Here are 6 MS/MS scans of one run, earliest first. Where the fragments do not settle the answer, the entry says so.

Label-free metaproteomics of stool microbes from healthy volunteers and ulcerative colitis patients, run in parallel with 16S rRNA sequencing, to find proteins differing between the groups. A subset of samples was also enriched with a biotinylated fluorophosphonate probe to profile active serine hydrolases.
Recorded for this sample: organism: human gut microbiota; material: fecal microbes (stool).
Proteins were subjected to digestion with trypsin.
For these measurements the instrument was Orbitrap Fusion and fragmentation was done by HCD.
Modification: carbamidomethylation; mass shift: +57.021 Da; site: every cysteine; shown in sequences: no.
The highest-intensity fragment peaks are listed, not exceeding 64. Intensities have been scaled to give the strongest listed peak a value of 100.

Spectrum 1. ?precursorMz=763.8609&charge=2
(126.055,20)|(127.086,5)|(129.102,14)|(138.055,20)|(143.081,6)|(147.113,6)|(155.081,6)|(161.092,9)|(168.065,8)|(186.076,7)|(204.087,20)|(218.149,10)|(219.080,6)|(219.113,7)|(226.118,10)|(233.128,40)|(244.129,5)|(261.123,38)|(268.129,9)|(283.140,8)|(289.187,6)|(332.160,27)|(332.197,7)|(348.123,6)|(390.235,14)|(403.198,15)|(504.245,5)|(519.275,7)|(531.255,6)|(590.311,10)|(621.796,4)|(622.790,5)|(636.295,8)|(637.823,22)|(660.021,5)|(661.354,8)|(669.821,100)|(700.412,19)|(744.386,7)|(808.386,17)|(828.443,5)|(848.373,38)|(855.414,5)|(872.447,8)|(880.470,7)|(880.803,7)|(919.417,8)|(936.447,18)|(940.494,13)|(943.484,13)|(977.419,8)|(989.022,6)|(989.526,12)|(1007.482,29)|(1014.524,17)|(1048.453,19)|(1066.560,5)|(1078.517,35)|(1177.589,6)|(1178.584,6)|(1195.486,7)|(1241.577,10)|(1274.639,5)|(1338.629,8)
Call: STPYAAQM(ox)AAETAAK
Match confidence: very strong
Order not shown by the fragments: S1-T2
Identified fragments: 129.102 = y1-H2O | 143.081 = int AA | 147.113 = y1 | 161.092 = a2 | 218.149 = y2 | 219.080 = int M(ox)A | 226.118 = int TAA-H2O | 233.128 = int PY-CO | 244.129 = int TAA | 261.123 = int PY | 268.129 = b3-H2O | 289.187 = y3 | 332.160 = int PYA | 390.235 = y4 | 403.198 = int PYAA | 504.245 = y10 2+ | 519.275 = y5 | 531.255 = y11-NH3 2+ | 590.311 = y6 | 637.823 = y13-CH4SO 2+ | 661.354 = y7 | 669.821 = y13 2+ | 744.386 = y8-CH4SO | 808.386 = y8 | 872.447 = y9-CH4SO | 919.417 = y9-NH3 | 936.447 = y9 | 943.484 = y10-CH4SO | 1007.482 = y10 | 1014.524 = y11-CH4SO | 1078.517 = y11 | 1177.589 = y12-CH4SO | 1178.584 = y12-CH4SO M+1 | 1241.577 = y12 | 1274.639 = y13-CH4SO | 1338.629 = y13

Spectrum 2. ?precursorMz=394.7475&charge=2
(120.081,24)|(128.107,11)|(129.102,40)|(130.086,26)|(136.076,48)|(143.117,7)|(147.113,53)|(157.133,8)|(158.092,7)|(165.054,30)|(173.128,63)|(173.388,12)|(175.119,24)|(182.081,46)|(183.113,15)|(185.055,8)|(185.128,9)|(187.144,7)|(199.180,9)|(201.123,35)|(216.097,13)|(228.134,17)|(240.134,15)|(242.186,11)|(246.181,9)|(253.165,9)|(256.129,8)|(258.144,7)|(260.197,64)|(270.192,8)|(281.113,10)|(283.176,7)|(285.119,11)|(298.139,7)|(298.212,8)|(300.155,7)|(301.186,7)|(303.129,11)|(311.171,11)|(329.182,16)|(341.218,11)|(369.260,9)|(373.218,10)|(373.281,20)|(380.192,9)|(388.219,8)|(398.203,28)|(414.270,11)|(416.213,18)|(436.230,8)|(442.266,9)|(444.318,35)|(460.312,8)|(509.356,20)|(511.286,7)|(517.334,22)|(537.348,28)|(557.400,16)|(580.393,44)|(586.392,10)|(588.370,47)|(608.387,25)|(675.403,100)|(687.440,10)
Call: ISAGSLLK
Match confidence: very strong
Order not shown by the fragments: none
Identified fragments: 129.102 = y1-H2O | 130.086 = y1-NH3 | 147.113 = y1 | 173.128 = a2 | 183.113 = b2-H2O | 201.123 = b2 | 216.097 = int SAG | 240.134 = int GSL-H2O | 242.186 = y2-H2O | 258.144 = int GSL | 260.197 = y2 | 301.186 = a4 | 303.129 = int SAGS | 311.171 = b4-H2O | 329.182 = b4 | 373.281 = y3 | 388.219 = a5 | 398.203 = b5-H2O | 416.213 = b5 | 460.312 = y4 | 511.286 = b6-H2O | 517.334 = y5 | 588.370 = y6 | 675.403 = y7

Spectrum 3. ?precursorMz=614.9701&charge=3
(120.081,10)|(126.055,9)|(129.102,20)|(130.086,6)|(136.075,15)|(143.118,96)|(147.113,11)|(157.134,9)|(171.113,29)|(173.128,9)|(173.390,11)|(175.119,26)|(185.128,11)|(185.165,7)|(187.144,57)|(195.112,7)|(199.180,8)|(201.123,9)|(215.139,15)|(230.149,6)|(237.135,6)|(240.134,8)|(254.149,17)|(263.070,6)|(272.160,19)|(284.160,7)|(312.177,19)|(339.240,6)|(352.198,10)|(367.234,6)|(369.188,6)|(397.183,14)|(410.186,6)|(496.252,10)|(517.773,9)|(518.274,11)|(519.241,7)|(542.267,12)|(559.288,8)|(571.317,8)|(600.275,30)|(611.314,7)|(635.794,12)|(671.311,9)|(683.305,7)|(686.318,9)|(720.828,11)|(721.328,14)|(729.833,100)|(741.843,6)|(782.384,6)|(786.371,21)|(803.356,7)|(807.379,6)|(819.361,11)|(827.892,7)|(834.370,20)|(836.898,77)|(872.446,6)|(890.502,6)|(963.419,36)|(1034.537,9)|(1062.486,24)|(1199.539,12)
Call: LGTLYMDGNSFTGEIPK
Match confidence: weak
Identified fragments: 120.081 = imm. F | 129.102 = y1-H2O | 130.086 = y1-NH3 | 136.075 = imm. Y | 143.118 = a2 | 147.113 = y1 | 171.113 = b2 | 187.144 = int TL-CO | 215.139 = int TL | 254.149 = b3-H2O | 272.160 = b3 | 339.240 = y3-H2O | 367.234 = b4-H2O | 720.828 = y13-H2O 2+ | 721.328 = y13-H2O 2+ M+1 | 729.833 = y13 2+ | 786.371 = y14 2+ | 827.892 = y15-H2O 2+ | 836.898 = y15 2+ | 1199.539 = b11

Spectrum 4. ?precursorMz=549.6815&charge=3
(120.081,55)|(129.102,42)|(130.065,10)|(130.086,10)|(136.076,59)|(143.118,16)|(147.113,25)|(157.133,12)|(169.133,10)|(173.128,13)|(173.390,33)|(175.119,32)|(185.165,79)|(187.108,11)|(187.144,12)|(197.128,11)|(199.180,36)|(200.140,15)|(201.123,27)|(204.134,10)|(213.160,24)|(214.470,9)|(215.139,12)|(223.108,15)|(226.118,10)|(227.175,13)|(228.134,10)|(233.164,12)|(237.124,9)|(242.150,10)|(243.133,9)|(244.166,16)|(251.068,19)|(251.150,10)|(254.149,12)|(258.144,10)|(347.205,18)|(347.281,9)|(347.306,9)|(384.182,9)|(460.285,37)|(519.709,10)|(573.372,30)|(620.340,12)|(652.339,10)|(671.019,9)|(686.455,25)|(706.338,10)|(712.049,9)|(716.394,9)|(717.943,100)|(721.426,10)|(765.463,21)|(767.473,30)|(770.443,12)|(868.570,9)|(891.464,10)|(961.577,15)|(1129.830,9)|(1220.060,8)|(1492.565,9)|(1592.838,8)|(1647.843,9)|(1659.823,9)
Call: IVAERPVPVLILTAR
Match confidence: very strong
Order not shown by the fragments: A3-V7, P8-V9, T13-A14
Identified fragments: 175.119 = y1 | 185.165 = a2 | 213.160 = b2 | 347.205 = y3 | 460.285 = y4 | 573.372 = y5 | 686.455 = y6 | 717.943 = y13 2+ | 765.463 = b7 | 767.473 = y14 2+ | 961.577 = b9

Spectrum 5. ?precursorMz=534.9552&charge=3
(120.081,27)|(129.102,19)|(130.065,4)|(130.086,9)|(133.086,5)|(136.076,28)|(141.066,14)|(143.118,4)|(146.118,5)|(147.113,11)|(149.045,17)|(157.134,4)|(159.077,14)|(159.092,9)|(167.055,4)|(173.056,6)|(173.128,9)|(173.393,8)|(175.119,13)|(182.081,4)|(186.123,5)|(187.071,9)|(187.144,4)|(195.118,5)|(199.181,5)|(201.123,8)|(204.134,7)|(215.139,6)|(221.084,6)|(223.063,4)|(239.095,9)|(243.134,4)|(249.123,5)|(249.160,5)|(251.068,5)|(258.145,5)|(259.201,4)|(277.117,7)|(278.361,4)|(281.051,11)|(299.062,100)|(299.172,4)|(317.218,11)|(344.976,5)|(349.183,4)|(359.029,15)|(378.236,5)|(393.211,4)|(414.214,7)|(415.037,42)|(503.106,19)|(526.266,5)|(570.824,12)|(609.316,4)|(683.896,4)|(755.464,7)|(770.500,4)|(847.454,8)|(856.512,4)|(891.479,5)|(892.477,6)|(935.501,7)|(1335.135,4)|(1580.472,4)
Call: GEYIHFTPDLLLGK
Match confidence: strong
Order not shown by the fragments: G1-E2, Y3-I4, H5-F6, P8-L11
Identified fragments: 120.081 = imm. F | 129.102 = y1-H2O | 130.086 = y1-NH3 | 136.076 = imm. Y | 147.113 = y1 | 159.077 = a2 | 186.123 = y2-H2O | 187.071 = b2 | 204.134 = y2 | 317.218 = y3 | 378.236 = y7 2+ | 414.214 = int YIH | 570.824 = y10 2+ | 755.464 = y7 | 856.512 = y8

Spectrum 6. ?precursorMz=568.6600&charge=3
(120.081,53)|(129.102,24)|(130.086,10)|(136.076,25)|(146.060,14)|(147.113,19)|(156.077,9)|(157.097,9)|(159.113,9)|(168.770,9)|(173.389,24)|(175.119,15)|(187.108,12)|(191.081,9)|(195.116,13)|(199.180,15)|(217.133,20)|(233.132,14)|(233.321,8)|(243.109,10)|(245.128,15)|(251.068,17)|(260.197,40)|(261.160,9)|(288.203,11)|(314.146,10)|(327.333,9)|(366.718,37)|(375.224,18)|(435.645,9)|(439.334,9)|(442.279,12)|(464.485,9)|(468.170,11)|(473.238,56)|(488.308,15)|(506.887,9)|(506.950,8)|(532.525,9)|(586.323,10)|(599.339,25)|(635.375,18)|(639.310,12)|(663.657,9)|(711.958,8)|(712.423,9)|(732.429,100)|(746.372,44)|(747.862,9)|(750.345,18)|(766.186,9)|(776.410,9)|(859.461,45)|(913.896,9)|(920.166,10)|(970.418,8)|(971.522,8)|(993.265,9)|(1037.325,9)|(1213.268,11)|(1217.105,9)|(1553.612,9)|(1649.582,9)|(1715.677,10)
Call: M(ox)IKDELLLPFIDLK
Match confidence: very strong
Order not shown by the fragments: M1-K3, D4-L6
Identified fragments: 120.081 = imm. F | 129.102 = y1-H2O | 130.086 = y1-NH3 | 147.113 = y1 | 195.116 = b3 2+ | 217.133 = int PF-CO | 233.132 = a2 | 245.128 = int PF | 260.197 = y2 | 261.160 = int FI | 366.718 = y6 2+ | 375.224 = y3 | 473.238 = int PFID | 488.308 = y4 | 586.323 = int PFIDL | 635.375 = y5 | 732.429 = y6 | 746.372 = b6 | 859.461 = b7